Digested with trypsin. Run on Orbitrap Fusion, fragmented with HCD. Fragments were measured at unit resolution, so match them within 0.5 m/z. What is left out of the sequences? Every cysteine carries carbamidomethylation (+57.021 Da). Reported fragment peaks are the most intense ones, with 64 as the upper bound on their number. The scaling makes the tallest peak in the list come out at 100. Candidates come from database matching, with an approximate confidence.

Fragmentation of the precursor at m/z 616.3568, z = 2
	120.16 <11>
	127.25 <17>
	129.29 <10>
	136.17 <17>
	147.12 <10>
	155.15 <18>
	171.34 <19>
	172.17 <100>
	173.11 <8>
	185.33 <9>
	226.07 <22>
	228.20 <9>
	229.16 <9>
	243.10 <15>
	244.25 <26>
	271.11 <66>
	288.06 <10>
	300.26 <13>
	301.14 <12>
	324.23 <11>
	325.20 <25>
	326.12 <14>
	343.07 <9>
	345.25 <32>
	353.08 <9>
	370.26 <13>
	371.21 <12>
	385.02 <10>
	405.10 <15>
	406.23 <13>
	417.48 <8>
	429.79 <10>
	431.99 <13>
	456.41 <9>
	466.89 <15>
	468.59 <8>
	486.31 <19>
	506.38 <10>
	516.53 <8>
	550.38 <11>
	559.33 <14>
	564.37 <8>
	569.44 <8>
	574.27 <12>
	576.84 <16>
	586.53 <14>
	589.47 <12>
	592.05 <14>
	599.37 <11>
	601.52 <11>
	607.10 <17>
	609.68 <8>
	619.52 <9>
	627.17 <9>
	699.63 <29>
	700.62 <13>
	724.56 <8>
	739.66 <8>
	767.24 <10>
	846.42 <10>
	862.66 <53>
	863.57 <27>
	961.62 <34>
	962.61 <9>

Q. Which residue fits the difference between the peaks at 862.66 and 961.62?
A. Peak-to-peak difference 98.96; matches valine (V), residue mass 99.07.

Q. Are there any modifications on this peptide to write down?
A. No, none.

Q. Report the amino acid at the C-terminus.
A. The residue is lysine (K).

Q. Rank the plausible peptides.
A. {"GNVVYIQITPK": "99%"}

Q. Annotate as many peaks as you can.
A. 172.17 = b2, 271.11 = b3, 862.66 = y7, 961.62 = y8, 345.25 = y3, 699.63 = y6, 863.57 = y7 M+1, 244.25 = y2, 155.15 = b2-NH3, 136.17 = immonium Y, 243.10 = a3, 586.53 = y5, 431.99 = y7++, 700.62 = y6 M+1, 370.26 = b4, 129.29 = y1-H2O, 147.12 = y1, 962.61 = y8 M+1, 569.44 = y5-NH3

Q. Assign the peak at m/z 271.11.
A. The peak at m/z 271.11 is assigned to b3, which represents the first 3 residues (GNV), charge 1+.

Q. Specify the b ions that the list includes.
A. b2, b3 and b4.

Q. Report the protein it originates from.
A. Trehalose-6-phosphate synthase (otsA, A0A1S1P7S5), residues 293 to 303.

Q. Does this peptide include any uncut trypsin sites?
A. Missed sites: 0.